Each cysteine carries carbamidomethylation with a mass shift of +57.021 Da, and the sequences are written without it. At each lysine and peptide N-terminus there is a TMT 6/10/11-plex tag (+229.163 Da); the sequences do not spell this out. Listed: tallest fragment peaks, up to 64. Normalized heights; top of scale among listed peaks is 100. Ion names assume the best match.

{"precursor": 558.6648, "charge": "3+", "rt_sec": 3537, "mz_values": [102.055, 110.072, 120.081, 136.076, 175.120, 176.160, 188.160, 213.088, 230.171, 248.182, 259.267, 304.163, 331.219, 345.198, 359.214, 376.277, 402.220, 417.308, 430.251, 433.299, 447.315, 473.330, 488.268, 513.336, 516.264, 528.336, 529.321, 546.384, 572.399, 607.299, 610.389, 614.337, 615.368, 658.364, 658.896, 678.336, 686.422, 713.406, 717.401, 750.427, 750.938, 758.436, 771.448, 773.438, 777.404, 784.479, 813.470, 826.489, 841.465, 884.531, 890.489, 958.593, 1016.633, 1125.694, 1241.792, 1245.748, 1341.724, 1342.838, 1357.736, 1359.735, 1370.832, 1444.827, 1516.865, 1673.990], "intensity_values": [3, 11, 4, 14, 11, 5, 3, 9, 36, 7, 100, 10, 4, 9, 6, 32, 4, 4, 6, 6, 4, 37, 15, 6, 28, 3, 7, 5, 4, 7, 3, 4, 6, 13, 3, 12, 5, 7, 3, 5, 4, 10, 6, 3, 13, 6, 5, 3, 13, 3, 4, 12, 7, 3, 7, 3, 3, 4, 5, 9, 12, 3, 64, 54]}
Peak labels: 1673.990: precursor, 230.171: tag ion, 658.364: b4, 1370.832: b8, 175.120: y1, 304.163: y2, 1241.792: b7, 529.321: b3, 1016.633: y6, 771.448: b5, 359.214: b1, 430.251: b2, 1342.838: a8, 331.219: a1, 102.055: immonium E, 773.438: y4-NH3, 884.531: b6
Match: EAVEILKEER [0.90]
PTMs: only the fixed ones | Molecular formula: C68[13C]8H130N16[15N]2O23 | From protein: Protein CotJC (cotJC, Q45538) | Residues: 174-183
Likely interfering peptide: TM[Oxidation]EAVLPDVPK/3 at m/z 558.66, with 376.277: y1, 473.330: y2, 572.399: y3, 607.299: b3, 678.336: b4, 777.404: b5, 784.479: y5, 890.489: b6

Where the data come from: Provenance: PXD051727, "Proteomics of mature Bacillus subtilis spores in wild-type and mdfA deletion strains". The biological material was derived from Bacillus subtilis PY79. Sample details: strain: PY79; material: mature spores; extract: high pH reversed-phase peptide fraction; fraction: 3. Peptides were produced with trypsin as the protease. Analysis was carried out on Orbitrap Fusion.